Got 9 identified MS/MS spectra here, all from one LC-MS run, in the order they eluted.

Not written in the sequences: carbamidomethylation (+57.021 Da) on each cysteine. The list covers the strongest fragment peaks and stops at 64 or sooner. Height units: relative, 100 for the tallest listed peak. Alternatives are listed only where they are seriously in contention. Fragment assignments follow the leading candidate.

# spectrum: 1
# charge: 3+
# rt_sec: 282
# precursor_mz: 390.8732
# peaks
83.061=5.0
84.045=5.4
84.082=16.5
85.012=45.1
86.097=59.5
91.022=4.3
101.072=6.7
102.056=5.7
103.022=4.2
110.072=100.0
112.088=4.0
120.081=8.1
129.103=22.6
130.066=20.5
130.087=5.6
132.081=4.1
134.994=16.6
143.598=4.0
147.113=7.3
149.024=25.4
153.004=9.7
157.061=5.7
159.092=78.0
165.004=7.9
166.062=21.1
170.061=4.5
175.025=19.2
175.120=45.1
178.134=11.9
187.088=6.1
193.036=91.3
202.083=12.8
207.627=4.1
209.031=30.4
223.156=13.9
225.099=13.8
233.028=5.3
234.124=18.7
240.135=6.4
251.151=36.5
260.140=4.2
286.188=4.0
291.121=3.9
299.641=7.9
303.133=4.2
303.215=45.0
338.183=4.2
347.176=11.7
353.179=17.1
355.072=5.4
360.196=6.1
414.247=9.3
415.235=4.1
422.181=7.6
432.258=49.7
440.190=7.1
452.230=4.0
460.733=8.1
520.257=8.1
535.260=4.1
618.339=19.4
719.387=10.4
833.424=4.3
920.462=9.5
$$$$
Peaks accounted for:
y1 175.120
y2 303.215
y3 432.258
y4 618.339
y5 719.387
y5^2 360.196
y6 833.424
y7 920.462
y7^2 460.733
y8^3 353.179
b2 251.151
b3 338.183
b4 452.230
y2-NH3 286.188
y2-NH3^2 143.598
y3-H2O 414.247
y3-NH3 415.235
y3-H2O^2 207.627
y8-H2O^2 520.257
b5-H2O 535.260
a2 223.156
SN internal 202.083
HS internal 225.099
SNT internal 303.133
HSNT internal 440.190
immonium E-H2O 84.045
immonium K-NH3 84.082
immonium L/I 86.097
immonium E 102.056
immonium H 110.072
immonium R-NH3 112.088
immonium W 159.092
Candidate: LHSNTWEKR
Conf.: very high, 99%
Chemical formula: C51H79N17O15 | Precursor error: +3.1 ppm | Precursor neutral mass: 1169.598 Da

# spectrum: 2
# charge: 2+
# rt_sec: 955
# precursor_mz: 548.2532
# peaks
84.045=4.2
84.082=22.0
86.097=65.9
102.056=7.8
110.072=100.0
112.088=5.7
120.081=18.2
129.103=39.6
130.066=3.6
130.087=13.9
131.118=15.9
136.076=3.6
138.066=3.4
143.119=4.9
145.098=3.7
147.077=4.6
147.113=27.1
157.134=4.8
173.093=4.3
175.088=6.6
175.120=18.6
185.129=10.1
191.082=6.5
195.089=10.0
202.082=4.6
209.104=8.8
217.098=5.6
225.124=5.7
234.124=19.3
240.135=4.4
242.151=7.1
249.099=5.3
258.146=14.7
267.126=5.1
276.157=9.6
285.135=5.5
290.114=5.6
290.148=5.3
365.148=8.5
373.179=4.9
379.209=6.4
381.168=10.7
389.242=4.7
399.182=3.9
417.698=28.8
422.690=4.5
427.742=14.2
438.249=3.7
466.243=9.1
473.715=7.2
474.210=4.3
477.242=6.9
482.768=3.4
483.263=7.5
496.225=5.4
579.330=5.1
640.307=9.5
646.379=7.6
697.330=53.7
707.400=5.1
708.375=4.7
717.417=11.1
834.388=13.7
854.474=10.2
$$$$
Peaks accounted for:
y1 175.120
y4 477.242
y5 640.307
y6 697.330
y7 834.388
y7^2 417.698
b3 399.182
b3-H2O 381.168
a2 234.124
immonium H 110.072
immonium R-NH3 112.088
immonium F 120.081
immonium Y 136.076
Candidate: NFHGYSTNR
Conf.: very high, 99%
Chemical formula: C47H66N16O15 | Precursor error: +2.3 ppm | From protein: Putative nitric oxide detoxifying norVW flavorubredoxin (norVW, Q1Q1M6) | Precursor neutral mass: 1094.492 Da
Probable second peptide in the scan: IQHASGIIEK/2 at m/z 548.31, with y1 147.113, b2 242.151, y2 276.157, b3 379.209, y3 389.242, y6 646.379, y7 717.417, y8 854.474

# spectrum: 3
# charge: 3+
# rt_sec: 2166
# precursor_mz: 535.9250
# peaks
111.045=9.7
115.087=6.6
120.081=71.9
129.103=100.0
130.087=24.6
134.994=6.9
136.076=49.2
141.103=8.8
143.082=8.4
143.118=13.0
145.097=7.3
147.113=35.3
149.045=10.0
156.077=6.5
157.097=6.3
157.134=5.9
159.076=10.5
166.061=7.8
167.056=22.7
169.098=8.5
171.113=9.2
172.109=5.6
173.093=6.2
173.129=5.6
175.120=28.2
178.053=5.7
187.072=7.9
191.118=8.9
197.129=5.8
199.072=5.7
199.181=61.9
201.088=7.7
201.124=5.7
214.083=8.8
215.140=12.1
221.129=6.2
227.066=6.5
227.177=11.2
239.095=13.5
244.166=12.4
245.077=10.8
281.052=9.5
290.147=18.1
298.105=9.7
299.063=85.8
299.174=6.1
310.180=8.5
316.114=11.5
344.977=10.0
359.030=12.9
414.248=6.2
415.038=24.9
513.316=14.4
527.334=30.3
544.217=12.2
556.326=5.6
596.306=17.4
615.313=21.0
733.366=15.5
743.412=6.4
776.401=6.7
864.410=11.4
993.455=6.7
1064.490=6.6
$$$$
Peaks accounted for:
y1 147.113
y2 310.180
y5 596.306
y6 733.366
y7 864.410
y8 993.455
y9 1064.490
b2 227.177
y1-H2O 129.103
y1-NH3 130.087
y5-NH3^2 290.147
a2 199.181
EDA-H2O internal 298.105
EDA internal 316.114
immonium Y 136.076
Candidate: IIEDAAEMHGQTYK
Conf.: very high, 99%
Chemical formula: C69H108N18O24S | Precursor error: +1.7 ppm | From protein: Putative perosamine synthetase (rfbE, Q1Q1V3) | Precursor neutral mass: 1604.753 Da

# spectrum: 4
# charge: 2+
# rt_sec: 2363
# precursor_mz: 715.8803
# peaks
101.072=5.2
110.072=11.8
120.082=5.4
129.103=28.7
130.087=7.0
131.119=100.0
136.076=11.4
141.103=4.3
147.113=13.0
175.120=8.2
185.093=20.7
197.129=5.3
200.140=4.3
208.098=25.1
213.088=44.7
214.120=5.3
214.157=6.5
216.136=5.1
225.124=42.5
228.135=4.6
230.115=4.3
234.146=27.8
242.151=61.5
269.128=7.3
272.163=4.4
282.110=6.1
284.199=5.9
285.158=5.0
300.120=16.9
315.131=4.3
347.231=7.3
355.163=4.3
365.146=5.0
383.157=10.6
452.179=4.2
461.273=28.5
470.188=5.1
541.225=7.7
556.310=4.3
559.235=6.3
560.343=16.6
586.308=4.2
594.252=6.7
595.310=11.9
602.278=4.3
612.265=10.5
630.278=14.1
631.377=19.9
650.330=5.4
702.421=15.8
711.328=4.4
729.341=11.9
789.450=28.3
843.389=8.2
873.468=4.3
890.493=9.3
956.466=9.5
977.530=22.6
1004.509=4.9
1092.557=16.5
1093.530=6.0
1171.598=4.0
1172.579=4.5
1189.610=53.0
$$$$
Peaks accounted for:
y1 147.113
y2 234.146
y3 347.231
y4 461.273
y5 560.343
y6 631.377
y7 702.421
y8 789.450
y9 890.493
y10 977.530
y11 1092.557
y12 1189.610
y12^2 595.310
b2 242.151
b7 729.341
y1-H2O 129.103
y1-NH3 130.087
y2-H2O 216.136
y9-NH3 873.468
y12-H2O 1171.598
y12-NH3 1172.579
y12-H2O^2 586.308
y13-H2O^2 650.330
b2-NH3 225.124
b7-H2O 711.328
a2 214.157
PD-CO internal 185.093
NI-CO internal 200.140
PD internal 213.088
VN internal 214.120
NI internal 228.135
SAA internal 230.115
PDS-H2O internal 282.110
AVN internal 285.158
PDS internal 300.120
PDSTSA internal 559.235
immonium Q 101.072
Candidate: LQPDSTSAAVNISK
Conf.: very high, 99%
Chemical formula: C60H103N17O23 | Precursor error: +3.3 ppm | Precursor neutral mass: 1429.746 Da

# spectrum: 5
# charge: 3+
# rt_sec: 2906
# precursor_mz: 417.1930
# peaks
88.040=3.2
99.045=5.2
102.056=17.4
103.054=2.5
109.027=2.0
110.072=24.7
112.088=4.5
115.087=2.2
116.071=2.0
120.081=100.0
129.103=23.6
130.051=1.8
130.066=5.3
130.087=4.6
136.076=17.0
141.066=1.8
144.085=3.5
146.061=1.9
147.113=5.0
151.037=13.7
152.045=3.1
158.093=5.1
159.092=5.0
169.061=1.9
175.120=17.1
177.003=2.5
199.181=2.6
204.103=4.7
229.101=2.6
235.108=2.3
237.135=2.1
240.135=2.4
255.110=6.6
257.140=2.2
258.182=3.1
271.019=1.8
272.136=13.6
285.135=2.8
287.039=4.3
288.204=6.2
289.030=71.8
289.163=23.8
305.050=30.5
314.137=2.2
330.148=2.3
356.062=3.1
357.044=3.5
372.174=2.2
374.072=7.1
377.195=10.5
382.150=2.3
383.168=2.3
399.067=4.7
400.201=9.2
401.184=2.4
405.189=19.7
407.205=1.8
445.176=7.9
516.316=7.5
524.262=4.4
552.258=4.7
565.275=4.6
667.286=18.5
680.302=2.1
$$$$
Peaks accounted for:
y1 175.120
y2 289.163
y4 565.275
y5 680.302
y1-NH3 158.093
y2-NH3 272.136
y3-H2O 400.201
y3-NH3 401.184
b2-H2O 169.061
b4-H2O 405.189
b5-H2O 552.258
b6-H2O 667.286
a1 102.056
VH internal 237.135
HF-CO internal 257.140
HF internal 285.135
immonium D 88.040
immonium H 110.072
immonium R-NH3 112.088
immonium F 120.081
Candidate: EGVHFDFENR
Conf.: high, 90%
Chemical formula: C55H76N16O18 | Precursor error: +3.9 ppm | From protein: Chaperone protein HtpG (HtpG, Q1PZN3) | Precursor neutral mass: 1248.557 Da

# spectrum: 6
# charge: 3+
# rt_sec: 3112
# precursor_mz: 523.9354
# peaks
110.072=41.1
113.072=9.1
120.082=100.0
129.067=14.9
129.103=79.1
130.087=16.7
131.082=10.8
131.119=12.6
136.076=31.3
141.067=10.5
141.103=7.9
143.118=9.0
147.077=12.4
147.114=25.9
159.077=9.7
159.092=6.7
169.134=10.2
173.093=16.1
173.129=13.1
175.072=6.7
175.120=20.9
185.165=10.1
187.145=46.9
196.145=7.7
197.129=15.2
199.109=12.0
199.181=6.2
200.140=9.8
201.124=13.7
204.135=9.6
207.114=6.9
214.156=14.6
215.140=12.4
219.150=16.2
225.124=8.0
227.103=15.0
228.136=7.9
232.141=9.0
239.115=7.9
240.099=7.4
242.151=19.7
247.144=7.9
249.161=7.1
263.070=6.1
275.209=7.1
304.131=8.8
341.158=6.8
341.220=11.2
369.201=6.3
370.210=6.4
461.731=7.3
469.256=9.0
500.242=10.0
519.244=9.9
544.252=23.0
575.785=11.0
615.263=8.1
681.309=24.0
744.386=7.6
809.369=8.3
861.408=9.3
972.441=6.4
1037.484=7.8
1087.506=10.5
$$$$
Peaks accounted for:
y1 147.114
y2 204.135
y4 469.256
y7 861.408
y9 1087.506
y9^2 544.252
b2 242.151
b3 370.210
y1-H2O 129.103
y1-NH3 130.087
y8-H2O 972.441
b2-NH3 225.124
a2 214.156
immonium H 110.072
immonium F 120.082
Candidate: IQQLPEFNMHQGK
Conf.: very high, 99%
Chemical formula: C69H108N20O20S | Precursor error: +4.7 ppm | From protein: Ion-translocating oxidoreductase complex subunit G (rnfG, Q1Q5X3) | Precursor neutral mass: 1568.784 Da

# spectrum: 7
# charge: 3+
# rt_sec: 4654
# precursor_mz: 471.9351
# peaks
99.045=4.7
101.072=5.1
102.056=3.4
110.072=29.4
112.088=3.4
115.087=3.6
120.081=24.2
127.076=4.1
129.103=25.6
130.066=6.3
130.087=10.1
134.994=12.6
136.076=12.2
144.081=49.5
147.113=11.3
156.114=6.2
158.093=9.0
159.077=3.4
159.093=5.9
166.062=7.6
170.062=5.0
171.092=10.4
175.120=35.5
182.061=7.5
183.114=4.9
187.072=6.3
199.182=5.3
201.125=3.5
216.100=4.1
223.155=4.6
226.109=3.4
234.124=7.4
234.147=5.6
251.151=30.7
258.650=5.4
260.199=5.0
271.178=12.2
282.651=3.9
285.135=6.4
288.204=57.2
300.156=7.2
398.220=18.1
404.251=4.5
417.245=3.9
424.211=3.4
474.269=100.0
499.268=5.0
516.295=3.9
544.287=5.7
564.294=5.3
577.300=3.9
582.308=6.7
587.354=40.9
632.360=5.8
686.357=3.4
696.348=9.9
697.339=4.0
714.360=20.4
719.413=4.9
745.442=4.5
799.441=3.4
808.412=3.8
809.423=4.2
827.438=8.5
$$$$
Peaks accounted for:
y1 175.120
y2 288.204
y3 417.245
y4 474.269
y5 587.354
b2 251.151
b3 398.220
b4 499.268
b6 714.360
b7 827.438
y1-NH3 158.093
y2-NH3 271.178
b5-H2O 582.308
b6-H2O 696.348
b6-NH3 697.339
a2 223.155
GE-CO internal 159.077
GE internal 187.072
TN internal 216.100
HF internal 285.135
LGE internal 300.156
immonium E 102.056
immonium H 110.072
immonium R-NH3 112.088
immonium F 120.081
Candidate: LHFTTNLLGELR
Conf.: very high, 99%
Chemical formula: C64H104N18O18 | Precursor error: +4.1 ppm | From protein: Similar to Na(+)-translocating NADH-quinone reductase subunit A (NqrA, Q1Q240) | Precursor neutral mass: 1412.783 Da

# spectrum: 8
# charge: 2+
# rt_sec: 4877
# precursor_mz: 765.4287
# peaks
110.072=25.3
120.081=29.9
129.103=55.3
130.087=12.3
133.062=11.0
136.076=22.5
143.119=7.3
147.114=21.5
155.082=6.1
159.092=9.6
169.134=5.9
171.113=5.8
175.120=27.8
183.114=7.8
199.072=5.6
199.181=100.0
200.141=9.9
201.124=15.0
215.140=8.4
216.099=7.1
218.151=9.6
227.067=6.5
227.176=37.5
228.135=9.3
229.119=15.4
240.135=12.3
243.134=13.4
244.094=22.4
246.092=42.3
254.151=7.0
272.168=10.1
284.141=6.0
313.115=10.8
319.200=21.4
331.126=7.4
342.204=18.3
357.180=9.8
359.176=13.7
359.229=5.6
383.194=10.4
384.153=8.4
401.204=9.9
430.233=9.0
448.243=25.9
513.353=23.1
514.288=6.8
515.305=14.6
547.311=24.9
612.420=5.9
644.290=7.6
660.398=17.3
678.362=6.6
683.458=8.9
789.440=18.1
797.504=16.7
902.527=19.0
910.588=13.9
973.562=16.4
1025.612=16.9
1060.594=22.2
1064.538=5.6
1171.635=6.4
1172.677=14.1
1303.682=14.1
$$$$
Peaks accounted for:
y1 147.114
y2 218.151
y3 319.200
y4 448.243
y5 547.311
y6 660.398
y7 789.440
y8 902.527
y9 973.562
y10 1060.594
y12 1303.682
b2 227.176
b3 342.204
y1-H2O 129.103
y1-NH3 130.087
y2-H2O 200.141
y2-NH3 201.124
y4-H2O 430.233
y11-NH3 1171.635
a2 199.181
LE-CO internal 215.140
QS internal 216.099
LD internal 229.119
LE internal 243.134
DQ internal 244.094
DQS-H2O internal 313.115
DQS internal 331.126
LDQ internal 357.180
SALE internal 401.204
Candidate: ILDQSALEIVETAK
Conf.: very high, 99%
Chemical formula: C67H116N16O24 | Precursor error: +5.2 ppm | From protein: Small ribosomal subunit protein uS10 (rpsJ, Q1Q139) | Precursor neutral mass: 1528.843 Da

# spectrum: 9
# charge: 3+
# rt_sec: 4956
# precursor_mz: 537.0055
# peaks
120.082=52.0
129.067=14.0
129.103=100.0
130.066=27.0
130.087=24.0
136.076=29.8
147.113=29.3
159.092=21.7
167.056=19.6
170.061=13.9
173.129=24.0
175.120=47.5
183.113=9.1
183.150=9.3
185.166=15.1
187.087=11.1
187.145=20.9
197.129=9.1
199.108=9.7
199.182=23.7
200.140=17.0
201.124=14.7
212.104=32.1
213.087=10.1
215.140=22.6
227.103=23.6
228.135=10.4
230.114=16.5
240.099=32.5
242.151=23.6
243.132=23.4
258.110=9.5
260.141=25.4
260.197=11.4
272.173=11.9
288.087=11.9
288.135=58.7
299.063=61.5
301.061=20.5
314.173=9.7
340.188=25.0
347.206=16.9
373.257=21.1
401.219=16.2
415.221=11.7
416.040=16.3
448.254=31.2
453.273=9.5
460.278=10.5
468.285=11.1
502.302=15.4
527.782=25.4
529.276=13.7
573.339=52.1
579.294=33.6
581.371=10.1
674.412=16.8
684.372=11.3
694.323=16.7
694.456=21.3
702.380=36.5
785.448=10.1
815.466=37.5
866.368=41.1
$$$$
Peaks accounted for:
y1 147.113
y2 260.197
y4 460.278
y6 674.412
b5 581.371
b6 694.456
y1-H2O 129.103
y1-NH3 130.087
y7-NH3 785.448
a2 199.182
Candidate: ILKPEIIQTIEAIK
Conf.: high, 90%
Chemical formula: C75H133N17O21 | Precursor error: +5.3 ppm | From protein: MotA/TolQ/ExbB proton channel family protein (exbB, Q1PWB7) | Precursor neutral mass: 1607.995 Da

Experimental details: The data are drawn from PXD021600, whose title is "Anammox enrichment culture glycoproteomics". Organisms in this study: Candidatus Kuenenia stuttgartensis and Candidatus Brocadia sapporoensis. Sample details: material: enrichment culture biomass. The peptides result from digestion with trypsin. Setup: Q Exactive, HCD.